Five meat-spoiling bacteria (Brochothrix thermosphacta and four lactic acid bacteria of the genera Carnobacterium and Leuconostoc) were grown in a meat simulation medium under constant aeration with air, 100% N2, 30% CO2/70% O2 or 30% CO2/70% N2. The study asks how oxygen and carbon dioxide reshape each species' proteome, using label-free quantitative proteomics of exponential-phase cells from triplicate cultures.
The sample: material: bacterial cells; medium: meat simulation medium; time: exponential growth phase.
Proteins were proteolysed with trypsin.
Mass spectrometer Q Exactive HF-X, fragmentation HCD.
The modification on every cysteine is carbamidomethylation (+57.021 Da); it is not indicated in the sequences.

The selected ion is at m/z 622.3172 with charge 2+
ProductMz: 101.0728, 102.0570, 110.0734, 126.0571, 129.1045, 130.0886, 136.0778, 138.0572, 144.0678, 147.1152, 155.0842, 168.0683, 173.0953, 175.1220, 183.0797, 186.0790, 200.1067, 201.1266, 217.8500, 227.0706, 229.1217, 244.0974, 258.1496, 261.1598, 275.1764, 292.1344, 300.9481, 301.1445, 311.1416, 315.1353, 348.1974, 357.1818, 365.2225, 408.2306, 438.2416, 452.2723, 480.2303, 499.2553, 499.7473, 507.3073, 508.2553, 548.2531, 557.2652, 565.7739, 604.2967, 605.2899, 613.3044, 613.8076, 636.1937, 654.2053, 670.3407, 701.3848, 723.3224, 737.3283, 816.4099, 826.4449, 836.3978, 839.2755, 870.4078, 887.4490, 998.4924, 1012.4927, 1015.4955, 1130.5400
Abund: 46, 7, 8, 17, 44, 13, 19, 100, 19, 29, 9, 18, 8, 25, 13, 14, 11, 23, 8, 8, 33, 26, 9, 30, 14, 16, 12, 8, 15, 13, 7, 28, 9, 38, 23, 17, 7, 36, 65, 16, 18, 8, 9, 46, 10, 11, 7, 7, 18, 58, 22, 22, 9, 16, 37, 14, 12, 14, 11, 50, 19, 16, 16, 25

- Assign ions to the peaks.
  immonium Q = 101.0728, immonium H = 110.0734, y1-H2O = 129.1045, y1-NH3 = 130.0886, y1 = 147.1152, int(QA) = 200.1067, a2 = 201.1266, b2 = 229.1217, int(DQ) = 244.0974, y2 = 261.1598, int(DQA) = 315.1353, b3 = 357.1818, y3 = 408.2306, y9-H2O^2+ = 499.2553, y9-NH3^2+ = 499.7473, y9^2+ = 508.2553, y10-NH3^2+ = 557.2652, y10^2+ = 565.7739, prec-H2O^2+ = 613.3044, prec-NH3^2+ = 613.8076, y6 = 701.3848, b7 = 737.3283, y7 = 816.4099, b8 = 836.3978, y8 = 887.4490, y9-NH3 = 998.4924, y10 = 1130.5400

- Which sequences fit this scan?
  1. IDQADGHVFNK (very strong, 99%)

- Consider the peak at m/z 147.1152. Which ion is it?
  The peak at m/z 147.1152 belongs to y1, i.e. the last residue (K), charge 1+.

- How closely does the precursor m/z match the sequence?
  m/z calculated: 622.3069. Resulting error: +16.5 ppm.